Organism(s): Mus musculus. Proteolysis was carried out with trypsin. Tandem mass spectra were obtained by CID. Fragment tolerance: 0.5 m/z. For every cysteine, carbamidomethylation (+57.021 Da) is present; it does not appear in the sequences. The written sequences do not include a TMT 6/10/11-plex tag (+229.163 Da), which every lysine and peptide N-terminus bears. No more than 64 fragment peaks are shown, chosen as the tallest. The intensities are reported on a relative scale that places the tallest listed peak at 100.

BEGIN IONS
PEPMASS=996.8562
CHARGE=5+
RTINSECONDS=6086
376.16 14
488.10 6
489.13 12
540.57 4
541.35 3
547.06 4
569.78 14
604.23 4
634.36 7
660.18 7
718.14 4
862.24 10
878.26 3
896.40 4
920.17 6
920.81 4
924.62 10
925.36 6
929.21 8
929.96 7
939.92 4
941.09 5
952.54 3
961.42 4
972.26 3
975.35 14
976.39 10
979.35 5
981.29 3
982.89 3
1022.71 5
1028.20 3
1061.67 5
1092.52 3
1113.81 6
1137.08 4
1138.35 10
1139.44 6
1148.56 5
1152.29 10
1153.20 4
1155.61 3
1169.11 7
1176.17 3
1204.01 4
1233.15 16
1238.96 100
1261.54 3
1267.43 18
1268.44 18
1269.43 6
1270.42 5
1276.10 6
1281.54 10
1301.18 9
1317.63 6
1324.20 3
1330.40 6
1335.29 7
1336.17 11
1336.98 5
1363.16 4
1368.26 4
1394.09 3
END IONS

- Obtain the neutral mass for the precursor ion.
  The m/z less the proton mass (1.00728), all multiplied by 5, is 4979.245 Da.

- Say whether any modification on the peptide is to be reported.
  No, none to report.

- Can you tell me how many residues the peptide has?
  Residues: 39.

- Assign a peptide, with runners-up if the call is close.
  FVAISDLYEPIDDGSESQVFCSCSYDATTHFETTCNDIK [near certain]

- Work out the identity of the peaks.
  y1+ = 376.16; y2+ = 489.13; y7++ = 540.57; b3+ = 547.06; b8++ = 569.78; y3+ = 604.23; b4+ = 660.18; y4+ = 718.14; b6+ = 862.24; y5+ = 878.26; y21+++ = 929.21; b7+ = 975.35; b7+ M+1 = 976.39; y6+ = 979.35; b8+ = 1138.35; b8+ M+1 = 1139.44; y30+++ = 1238.96; b9+ = 1267.43; b9+ M+1 = 1268.44; y31+++ = 1281.54; b21++ = 1301.18; b22-H2O++ or y32+++ = 1336.17

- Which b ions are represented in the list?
  b3, b4, b6, b7, b8, b9 and b21.

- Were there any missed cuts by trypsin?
  No missed cleavages.

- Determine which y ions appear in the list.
  y1, y2, y3, y4, y5, y6, y7, y21, y30 and y31.